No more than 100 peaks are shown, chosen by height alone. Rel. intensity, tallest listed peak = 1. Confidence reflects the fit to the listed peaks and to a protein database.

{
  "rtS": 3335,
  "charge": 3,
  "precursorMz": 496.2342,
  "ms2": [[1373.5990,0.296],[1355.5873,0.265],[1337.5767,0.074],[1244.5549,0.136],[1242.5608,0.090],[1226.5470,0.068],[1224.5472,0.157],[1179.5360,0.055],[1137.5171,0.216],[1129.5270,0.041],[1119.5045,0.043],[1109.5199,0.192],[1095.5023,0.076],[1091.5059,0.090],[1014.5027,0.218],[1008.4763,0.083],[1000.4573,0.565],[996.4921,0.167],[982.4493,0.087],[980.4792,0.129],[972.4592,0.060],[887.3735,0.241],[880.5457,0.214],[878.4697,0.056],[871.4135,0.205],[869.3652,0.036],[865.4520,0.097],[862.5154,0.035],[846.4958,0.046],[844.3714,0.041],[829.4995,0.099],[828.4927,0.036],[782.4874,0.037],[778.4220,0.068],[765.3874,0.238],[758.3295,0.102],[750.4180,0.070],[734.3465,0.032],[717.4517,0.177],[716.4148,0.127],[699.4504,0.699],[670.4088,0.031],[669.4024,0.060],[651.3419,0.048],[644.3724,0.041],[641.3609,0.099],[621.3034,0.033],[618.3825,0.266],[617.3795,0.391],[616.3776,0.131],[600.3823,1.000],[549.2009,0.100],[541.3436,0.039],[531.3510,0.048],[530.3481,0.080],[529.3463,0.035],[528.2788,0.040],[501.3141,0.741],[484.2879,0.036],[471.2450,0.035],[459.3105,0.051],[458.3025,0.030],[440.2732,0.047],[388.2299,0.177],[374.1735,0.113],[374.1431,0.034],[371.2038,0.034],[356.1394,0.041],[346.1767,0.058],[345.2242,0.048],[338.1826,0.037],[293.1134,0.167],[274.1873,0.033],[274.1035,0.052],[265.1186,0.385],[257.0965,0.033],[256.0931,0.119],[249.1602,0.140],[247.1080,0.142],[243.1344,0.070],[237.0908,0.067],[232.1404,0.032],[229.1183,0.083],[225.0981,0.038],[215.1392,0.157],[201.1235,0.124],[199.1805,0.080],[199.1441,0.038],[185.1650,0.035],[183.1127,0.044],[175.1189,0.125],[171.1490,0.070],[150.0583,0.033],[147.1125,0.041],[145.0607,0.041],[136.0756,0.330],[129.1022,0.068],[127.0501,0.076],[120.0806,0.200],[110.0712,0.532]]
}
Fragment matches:
imm. H: 110.0712
y1+: 150.0583
a2+: 215.1392
y2+: 237.0908
b2+: 243.1344
internal LHS: 338.1826
y3-H2O+: 356.1394
internal IREE: 528.2788
b7+: 871.4135
a8+: 972.4592
b8-H2O+: 982.4493
y8-H2O+: 996.4921
b8+: 1000.4573
y8+: 1014.5027
y9+: 1129.5270
y10-H2O+: 1226.5470
y10+: 1244.5549
y11-H2O+: 1355.5873
y11+: 1373.5990
Peptide matches:
1. IEDDIREELHSM: secure
Mods: none | Elemental formula: C61H99N17O24S | Monoisotopic mass: 1485.6770 Da | Cleavages seen: 8 of 11 | Precursor neutral mass: 1485.681 Da

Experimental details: Protein digestion was performed with trypsin. MS used: Orbitrap Exploris 480.